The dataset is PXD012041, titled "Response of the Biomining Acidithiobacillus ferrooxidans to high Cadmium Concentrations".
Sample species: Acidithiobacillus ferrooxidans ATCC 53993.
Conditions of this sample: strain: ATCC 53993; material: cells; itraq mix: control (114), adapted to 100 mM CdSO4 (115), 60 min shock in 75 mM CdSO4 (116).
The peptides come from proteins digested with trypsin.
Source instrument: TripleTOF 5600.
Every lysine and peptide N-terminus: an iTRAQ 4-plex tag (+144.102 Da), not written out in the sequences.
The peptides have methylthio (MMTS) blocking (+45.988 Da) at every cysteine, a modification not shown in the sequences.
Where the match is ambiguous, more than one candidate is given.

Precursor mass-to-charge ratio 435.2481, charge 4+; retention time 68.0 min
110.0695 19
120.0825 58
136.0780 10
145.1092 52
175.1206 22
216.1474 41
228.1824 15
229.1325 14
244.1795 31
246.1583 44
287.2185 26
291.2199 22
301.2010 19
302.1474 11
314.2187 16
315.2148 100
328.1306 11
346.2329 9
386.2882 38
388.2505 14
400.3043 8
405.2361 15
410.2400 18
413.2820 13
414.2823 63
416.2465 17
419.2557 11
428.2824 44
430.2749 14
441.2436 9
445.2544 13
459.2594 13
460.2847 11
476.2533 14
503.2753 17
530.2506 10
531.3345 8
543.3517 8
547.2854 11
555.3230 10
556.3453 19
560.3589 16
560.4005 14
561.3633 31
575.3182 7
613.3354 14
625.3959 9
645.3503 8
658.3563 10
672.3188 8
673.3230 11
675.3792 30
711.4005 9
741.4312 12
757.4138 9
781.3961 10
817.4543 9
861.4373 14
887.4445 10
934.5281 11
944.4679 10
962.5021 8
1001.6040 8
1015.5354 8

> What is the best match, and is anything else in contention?
VAVFATADKATEAR
ID confidence: 99%

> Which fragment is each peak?
  175.12 y1
  246.16 y2
  476.25 y4
  547.29 y5
  410.24 y6++
  503.28 y8++
  244.18 b1
  315.21 b2
  414.28 b3
  229.13 y2-NH3
  530.25 y5-NH3
  543.35 b4-H2O
  287.22 a2
  386.29 a3
  120.08 immonium F
  145.11 intact tag

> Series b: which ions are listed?
b1, b2 and b3.

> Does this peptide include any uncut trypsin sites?
1, C-terminal to K9.

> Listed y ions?
y1, y2, y4, y5, y6 and y8.

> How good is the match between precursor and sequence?
Error in ppm: -1.8 (calculated m/z 435.2489).